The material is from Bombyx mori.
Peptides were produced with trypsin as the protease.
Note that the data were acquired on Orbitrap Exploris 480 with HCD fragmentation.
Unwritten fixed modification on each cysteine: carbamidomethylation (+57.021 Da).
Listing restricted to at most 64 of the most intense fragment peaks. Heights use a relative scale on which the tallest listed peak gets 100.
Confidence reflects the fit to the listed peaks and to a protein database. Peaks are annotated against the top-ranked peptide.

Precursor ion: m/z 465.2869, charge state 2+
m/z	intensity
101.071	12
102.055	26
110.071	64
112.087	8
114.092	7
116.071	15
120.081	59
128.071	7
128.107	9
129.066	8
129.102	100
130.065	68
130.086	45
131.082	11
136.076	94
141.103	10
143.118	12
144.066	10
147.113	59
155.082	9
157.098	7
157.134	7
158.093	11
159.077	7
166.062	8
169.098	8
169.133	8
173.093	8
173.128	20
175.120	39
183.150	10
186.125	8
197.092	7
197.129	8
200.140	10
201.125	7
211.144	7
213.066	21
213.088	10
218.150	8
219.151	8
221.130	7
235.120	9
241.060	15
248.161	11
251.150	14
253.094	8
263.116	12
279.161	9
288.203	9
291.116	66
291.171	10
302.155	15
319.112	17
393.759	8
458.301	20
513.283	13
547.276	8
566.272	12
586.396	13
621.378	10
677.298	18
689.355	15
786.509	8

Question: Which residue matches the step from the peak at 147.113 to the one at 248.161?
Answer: The peaks are 101.048 apart, matching threonine (T) with residue mass 101.048.

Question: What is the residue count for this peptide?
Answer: 8 residues.

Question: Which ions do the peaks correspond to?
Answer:
147.113 y1
248.161 y2
458.301 y4
586.396 y5
786.509 y7
393.759 y7^2
144.066 b1
129.102 y1-H2O
130.086 y1-NH3
213.088 b2-H2O
116.071 a1

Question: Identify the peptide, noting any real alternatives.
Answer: [Acetyl]-TSIKPITK, 99%

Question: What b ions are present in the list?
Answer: b1.

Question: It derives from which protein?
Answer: Triokinase/FMN cyclase (A0A8R2R1K1), residues 2 to 9 (other genes whose proteins hold it: 1).